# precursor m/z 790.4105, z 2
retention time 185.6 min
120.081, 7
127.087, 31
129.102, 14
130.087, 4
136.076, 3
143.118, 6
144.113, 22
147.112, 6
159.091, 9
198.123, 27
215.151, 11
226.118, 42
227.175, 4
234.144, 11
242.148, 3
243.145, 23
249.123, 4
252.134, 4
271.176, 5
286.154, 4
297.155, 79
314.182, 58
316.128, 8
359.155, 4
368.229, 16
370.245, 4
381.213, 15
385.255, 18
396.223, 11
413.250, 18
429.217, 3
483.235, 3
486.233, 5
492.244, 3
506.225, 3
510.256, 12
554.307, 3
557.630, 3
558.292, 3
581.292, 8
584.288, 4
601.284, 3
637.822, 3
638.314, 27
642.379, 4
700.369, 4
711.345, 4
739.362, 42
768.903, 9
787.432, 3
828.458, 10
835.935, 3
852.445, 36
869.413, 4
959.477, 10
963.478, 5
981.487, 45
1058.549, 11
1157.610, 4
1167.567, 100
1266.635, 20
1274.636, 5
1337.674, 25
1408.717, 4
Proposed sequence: (carb)-KAAVWEITGAEFSK (0.95)
Modifications: carbamylation on the N-terminus | Elemental formula: C72H110N18O22 | Calculated mass: 1578.8042 Da | Error: +1.4 ppm | Matched intensity: 78% | Organism: Homo sapiens | Precursor neutral mass: 1578.806 Da
Peak assignments:
120.081, 7 <imm F>
127.087, 31 <?>
129.102, 14 <y1-H2O>
130.087, 4 <y1-NH3>
136.076, 3 <?>
143.118, 6 <?>
144.113, 22 <a1>
147.112, 6 <y1>
159.091, 9 <imm W>
198.123, 27 <?>
215.151, 11 <a2>
226.118, 42 <b2-NH3>
227.175, 4 <?>
234.144, 11 <y2>
242.148, 3 <int(AAV)>
243.145, 23 <b2>
249.123, 4 <?>
252.134, 4 <?>
271.176, 5 <?>
286.154, 4 <int(VW)>
297.155, 79 <b3-NH3>
314.182, 58 <b3>
316.128, 8 <int(WE)>
359.155, 4 <int(TGAE)>
368.229, 16 <?>
370.245, 4 <?>
381.213, 15 <y3>
385.255, 18 <a4>
396.223, 11 <b4-NH3>
413.250, 18 <b4>
429.217, 3 <?>
483.235, 3 <?>
486.233, 5 <int(AVWE)>
492.244, 3 <y4-H2O>
506.225, 3 <?>
510.256, 12 <y4>
554.307, 3 <?>
557.630, 3 <?>
558.292, 3 <?>
581.292, 8 <y5>
584.288, 4 <y10 2+>
601.284, 3 <?>
637.822, 3 <?>
638.314, 27 <y6>
642.379, 4 <?>
700.369, 4 <?>
711.345, 4 <b6-NH3>
739.362, 42 <y7>
768.903, 9 <?>
787.432, 3 <?>
828.458, 10 <?>
835.935, 3 <?>
852.445, 36 <y8>
869.413, 4 <?>
959.477, 10 <?>
963.478, 5 <y9-H2O>
981.487, 45 <y9>
1058.549, 11 <?>
1157.610, 4 <?>
1167.567, 100 <y10>
1266.635, 20 <y11>
1274.636, 5 <?>
1337.674, 25 <y12>
1408.717, 4 <y13>

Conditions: Sample from Homo sapiens. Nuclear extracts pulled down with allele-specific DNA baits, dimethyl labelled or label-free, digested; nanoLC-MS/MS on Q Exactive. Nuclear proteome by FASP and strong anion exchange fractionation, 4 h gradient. Recorded for this sample: strain: LoVo. Proteolysis was carried out with trypsin. For these spectra the fragmentation method was HCD.